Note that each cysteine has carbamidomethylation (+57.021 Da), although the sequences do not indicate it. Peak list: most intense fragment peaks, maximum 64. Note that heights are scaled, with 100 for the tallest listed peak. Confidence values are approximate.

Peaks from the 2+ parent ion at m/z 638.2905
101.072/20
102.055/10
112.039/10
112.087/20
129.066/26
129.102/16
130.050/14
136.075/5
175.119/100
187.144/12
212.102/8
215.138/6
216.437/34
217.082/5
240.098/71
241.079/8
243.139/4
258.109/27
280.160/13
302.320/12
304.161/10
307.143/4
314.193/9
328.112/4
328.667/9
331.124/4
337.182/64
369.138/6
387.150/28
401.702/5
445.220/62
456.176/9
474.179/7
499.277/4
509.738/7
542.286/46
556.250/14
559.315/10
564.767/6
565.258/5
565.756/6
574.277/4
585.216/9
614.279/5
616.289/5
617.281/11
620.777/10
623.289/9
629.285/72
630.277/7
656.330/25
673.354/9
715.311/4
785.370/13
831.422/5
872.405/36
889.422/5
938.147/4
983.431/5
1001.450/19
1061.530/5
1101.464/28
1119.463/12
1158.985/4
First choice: [Acetyl]-SQESENPMRR
Estimated confidence: 99%
Formula: C49H82N18O20S; Mass error: -0.7 ppm; Explained intensity: 75%; Cleavages seen: 7 of 9; Order taken from the database: P7-R9
Fragment annotation: imm(Q) at 101.072, a1 at 102.055, imm(R-NH3) at 112.087, b1 at 130.050, y1 at 175.119, internal NP at 212.102, internal ES at 217.082, b2-H2O at 240.098, b2-NH3 at 241.079, b2 at 258.109, y2-NH3 at 314.193, y5-NH3++ at 328.667, internal SEN at 331.124, y5++ at 337.182, b3-H2O at 369.138, b3 at 387.150, y6++ at 401.702, y7++ at 445.220, b4-H2O at 456.176, b4 at 474.179, y8++ at 509.738, y4-NH3 at 542.286, y4 at 559.315, y9-H2O++ at 564.767, y9-NH3++ at 565.258, y9-NH3++ 13C at 565.756, b5-H2O at 585.216, parent-H2O++ at 629.285, y5-NH3 at 656.330, y5 at 673.354, y6-NH3 at 785.370, y7-NH3 at 872.405, y7 at 889.422, y8-NH3 at 1001.450, b9 at 1101.464

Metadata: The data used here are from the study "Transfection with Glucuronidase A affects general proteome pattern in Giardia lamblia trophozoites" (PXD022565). This sample is of Giardia duodenalis assemblage B origin. Sample details: strain: WBC6; material: trophozoites; genotype: wild type (untransfected); medium: modified TYI-S-33. Proteins were proteolysed with trypsin. Run on Q Exactive HF, fragmented with HCD.